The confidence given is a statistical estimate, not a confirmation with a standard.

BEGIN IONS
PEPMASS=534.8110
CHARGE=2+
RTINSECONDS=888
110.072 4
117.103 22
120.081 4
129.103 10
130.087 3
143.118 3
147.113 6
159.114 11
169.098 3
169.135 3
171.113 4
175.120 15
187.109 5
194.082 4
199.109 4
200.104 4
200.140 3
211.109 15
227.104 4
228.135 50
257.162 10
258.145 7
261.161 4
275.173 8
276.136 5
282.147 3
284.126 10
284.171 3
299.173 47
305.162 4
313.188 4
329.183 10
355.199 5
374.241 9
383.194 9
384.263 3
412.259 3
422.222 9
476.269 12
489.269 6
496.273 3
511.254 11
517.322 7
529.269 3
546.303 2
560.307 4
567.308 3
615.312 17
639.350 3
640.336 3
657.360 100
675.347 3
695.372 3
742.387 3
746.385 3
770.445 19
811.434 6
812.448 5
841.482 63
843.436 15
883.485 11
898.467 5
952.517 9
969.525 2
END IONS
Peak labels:
y1 +K	147.113
y2 +Q	275.173
y3 +V	374.241
y4 +D	489.269
y5 +A	560.307
y6 +P	657.360
y6++	329.183
y7 +L	770.445
y8 +A	841.482
b2 +VQ	228.135
b3 +A	299.173
b4 +L	412.259
b7 +PAD	695.372
y1-H2O	129.103
y1-NH3	130.087
y2-H2O	257.162
y2-NH3	258.145
y6-H2O	639.350
y6-NH3	640.336
y9-NH3	952.517
y9-H2O++	476.269
b2-NH3	211.109
b3-NH3	282.147
a2	200.140
a4	384.263
int. PA	169.098
int. QA	200.104
int. PAD	284.126
int. QAL	313.188
int. PADV	383.194
int. PADVQ	511.254
Best candidate: VQALPADVQK
ID confidence: 99%
Modified residues: none
Error: +9.3 ppm
Order not fixed by the main ion series: V1-Q2
Probable co-eluting peptide: VASPVPVEDR (2+), giving b2 171.113, y1 175.120, b4 355.199, y5 615.312, y7 811.434, y8 898.467

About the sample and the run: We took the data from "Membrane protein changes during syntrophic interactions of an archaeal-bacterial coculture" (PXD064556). The study covers Nitratidesulfovibrio vulgaris str. Hildenborough and Methanococcus maripaludis S2. Experimental condition: material: whole cells; medium: CCMA medium, anaerobic, 37 °C; time: stationary phase. Proteins were subjected to digestion with trypsin. Instrument: Orbitrap Exploris 480 (fragmentation by HCD).